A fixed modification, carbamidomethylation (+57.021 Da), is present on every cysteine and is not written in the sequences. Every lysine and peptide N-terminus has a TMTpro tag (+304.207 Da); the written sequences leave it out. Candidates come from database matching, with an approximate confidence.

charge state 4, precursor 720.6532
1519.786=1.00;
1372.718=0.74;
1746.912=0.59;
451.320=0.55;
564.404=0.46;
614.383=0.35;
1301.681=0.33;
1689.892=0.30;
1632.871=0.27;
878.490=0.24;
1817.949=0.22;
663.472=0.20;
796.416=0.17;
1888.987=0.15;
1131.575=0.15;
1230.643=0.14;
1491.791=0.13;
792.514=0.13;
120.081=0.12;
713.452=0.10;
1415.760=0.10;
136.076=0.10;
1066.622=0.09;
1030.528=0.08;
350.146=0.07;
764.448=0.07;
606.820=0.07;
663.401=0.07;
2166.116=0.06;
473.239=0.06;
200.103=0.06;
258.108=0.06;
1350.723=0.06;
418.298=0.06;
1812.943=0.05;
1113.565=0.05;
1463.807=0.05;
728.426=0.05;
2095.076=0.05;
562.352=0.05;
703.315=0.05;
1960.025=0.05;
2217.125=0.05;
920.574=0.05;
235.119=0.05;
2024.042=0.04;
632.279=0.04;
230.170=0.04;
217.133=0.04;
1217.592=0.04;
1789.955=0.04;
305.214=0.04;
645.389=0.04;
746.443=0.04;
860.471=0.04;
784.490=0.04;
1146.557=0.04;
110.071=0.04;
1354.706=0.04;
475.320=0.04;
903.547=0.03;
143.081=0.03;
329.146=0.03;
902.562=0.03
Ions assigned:
  451.320 y1+
  564.404 y2+
  663.472 y3+
  792.514 y4+
  920.574 y5+
  796.416 b5+
  1030.528 b7+
  1131.575 b8+
  1230.643 b9+
  1301.681 b10+
  1372.718 b11+
  1519.786 b12+
  1632.871 b13+
  1689.892 b14+
  1746.912 b15+
  1817.949 b16+
  1888.987 b17+
  1960.025 b18+
  2217.125 b20+
  902.562 y5-H2O+
  903.547 y5-NH3+
  1113.565 b8-H2O+
  606.820 b9-H2O++
  1354.706 b11-H2O+
  1491.791 a12+
  1789.955 a16+
  143.081 internal AA
  200.103 internal AQ
  235.119 internal PH
  258.108 internal QE
  329.146 internal AQE
  110.071 imm H
  120.081 imm F
  136.076 imm Y
  305.214 cleaved tag
Shortlist:
- YGAAEPHTVAAFLGGAAAQEVIK (confidence 99%)
Modified residues: only the fixed ones; Chemical formula: C119[13C]14H209N29[15N]4O37; Intensity explained: 76%; Bond coverage: 17 of 22; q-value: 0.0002; Order taken from the database: Y1-E5, P6-H7
Probably co-isolated: IGSTTNPFLDIPHDPNAAVYK/4 at m/z 720.40, with b2+ 475.320, b3+ 562.352, y2+ 614.383, b4+ 663.401, y3+ 713.452, b5+ 764.448, y4+ 784.490, b6+ 878.490, y7+ 1066.622, b10+ 1350.723, y10+ 1415.760, b11+ 1463.807, b14+ 1812.943, b16+ 2024.042, b17+ 2095.076, b18+ 2166.116

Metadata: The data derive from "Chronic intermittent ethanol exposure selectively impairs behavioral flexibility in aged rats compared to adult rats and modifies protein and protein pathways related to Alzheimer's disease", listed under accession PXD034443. The sample is from Rattus norvegicus. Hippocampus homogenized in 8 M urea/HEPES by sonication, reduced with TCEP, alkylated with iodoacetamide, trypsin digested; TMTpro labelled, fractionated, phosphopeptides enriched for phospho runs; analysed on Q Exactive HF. The peptides come from proteins digested with trypsin. These spectra were measured on Q Exactive HF.